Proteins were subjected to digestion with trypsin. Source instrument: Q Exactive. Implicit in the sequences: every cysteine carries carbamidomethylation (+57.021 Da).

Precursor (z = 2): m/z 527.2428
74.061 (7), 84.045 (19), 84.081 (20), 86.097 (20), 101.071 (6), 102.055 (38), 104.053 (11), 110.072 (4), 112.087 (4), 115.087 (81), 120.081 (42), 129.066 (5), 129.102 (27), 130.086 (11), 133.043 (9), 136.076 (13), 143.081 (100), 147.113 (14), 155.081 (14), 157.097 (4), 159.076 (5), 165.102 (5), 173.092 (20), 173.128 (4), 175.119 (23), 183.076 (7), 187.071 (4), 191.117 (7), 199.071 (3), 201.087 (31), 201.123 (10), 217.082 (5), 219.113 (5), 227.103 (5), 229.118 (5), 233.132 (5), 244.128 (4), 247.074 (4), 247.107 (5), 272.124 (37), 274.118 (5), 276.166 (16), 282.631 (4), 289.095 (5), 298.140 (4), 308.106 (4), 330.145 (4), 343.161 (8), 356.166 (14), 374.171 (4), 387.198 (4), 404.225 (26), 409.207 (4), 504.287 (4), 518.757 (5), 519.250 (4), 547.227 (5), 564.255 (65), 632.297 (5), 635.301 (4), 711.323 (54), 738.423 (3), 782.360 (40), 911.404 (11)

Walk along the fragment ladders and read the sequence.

A neutral mass of 1052.471 Da follows from the precursor at m/z 527.2428 with charge 2+.

From the C-terminus, the y series, with water plus one proton (19.018) as its origin:
y1 175.119: +156.101 = R
y2 276.166: +101.047 = T
y3 404.225: +128.059 = Q
y4 564.255: +160.030 = C(+57.02)
y5 711.323: +147.068 = F
y6 782.360: +71.037 = A
y7 911.404: +129.044 = E
Delta (MH+ - last y): 142.07 = tentatively A + A

b ladder, starting at 1.007 for a proton, read from the N-terminus:
b2 143.081: +142.074 = tentatively A + A
b3 272.124: +129.043 = E
b4 343.161: +71.037 = A

From these steps alone: <gap 142.074>EAFCQTR.

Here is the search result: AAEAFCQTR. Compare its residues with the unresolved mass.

Gap 142.074 -> AA (142.074)
Its calculated mass is 1052.471 Da, and the precursor gives 1052.471.

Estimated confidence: firm
Peak annotations: 74.061 imm. T | 84.045 imm. E-H2O | 101.071 imm. Q | 102.055 imm. E | 112.087 imm. R-NH3 | 115.087 a(2) | 120.081 imm. F | 133.043 imm. C(cam) | 143.081 b(2) | 173.092 AE-CO internal | 175.119 y(1) | 183.076 AE-H2O internal | 191.117 AF-CO internal | 201.087 AE internal | 219.113 AF internal | 244.128 a(3) | 272.124 b(3) | 274.118 y(4)-NH3++ | 276.166 y(2) | 282.631 y(4)++ | 289.095 CQ internal | 308.106 FC internal | 343.161 b(4) | 356.166 y(5)++ | 387.198 y(3)-NH3 | 404.225 y(3) | 547.227 y(4)-NH3 | 564.255 y(4) | 711.323 y(5) | 782.360 y(6) | 911.404 y(7)